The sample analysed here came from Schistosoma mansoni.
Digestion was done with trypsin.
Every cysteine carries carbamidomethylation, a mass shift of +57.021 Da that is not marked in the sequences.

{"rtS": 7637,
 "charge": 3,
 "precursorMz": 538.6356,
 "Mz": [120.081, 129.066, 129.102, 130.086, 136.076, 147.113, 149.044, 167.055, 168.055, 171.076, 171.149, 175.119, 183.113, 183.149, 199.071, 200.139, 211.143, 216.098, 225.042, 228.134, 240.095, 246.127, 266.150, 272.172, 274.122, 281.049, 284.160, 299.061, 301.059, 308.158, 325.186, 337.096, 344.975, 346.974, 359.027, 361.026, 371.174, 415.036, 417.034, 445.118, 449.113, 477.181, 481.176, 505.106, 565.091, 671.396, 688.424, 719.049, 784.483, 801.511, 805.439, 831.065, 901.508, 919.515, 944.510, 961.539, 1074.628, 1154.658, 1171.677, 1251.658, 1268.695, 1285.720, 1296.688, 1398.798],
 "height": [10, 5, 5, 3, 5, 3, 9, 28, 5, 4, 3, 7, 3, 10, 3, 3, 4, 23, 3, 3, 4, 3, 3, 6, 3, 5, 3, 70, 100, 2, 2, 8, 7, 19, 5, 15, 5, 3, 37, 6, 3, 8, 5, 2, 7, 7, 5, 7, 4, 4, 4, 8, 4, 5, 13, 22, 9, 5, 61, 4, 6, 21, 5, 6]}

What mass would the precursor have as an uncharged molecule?
1612.885 Da, which is the difference m/z − 1.00728 multiplied by 3.

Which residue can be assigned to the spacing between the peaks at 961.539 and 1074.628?
Taking the difference yields 113.089, in agreement with leucine or isoleucine (L/I), residue mass 113.084.

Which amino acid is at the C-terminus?
That is arginine (R).

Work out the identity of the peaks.
  175.119 y1 +R
  272.172 y2 +P
  688.424 y5 +FIR
  801.511 y6 +I
  961.539 y7 +C
  1074.628 y8 +I
  1171.677 y9 +P
  1285.720 y10 +N
  1398.798 y11 +I
  216.098 b2 +TN
  671.396 y5-NH3
  784.483 y6-NH3
  944.510 y7-NH3
  1154.658 y9-NH3
  1268.695 y10-NH3
  199.071 b2-NH3
  325.186 internal INP
  371.174 internal PIC
  120.081 imm. F

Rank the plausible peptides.
TNINPICIFIRPR 0.99

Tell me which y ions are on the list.
y1, y2, y5, y6, y7, y8, y9, y10 and y11.

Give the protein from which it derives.
guanylate kinase (A0A3Q0KMR2), residues 118 to 130.

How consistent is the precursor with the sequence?
Referenced to the computed m/z of 538.6363, the error is -1.4 ppm.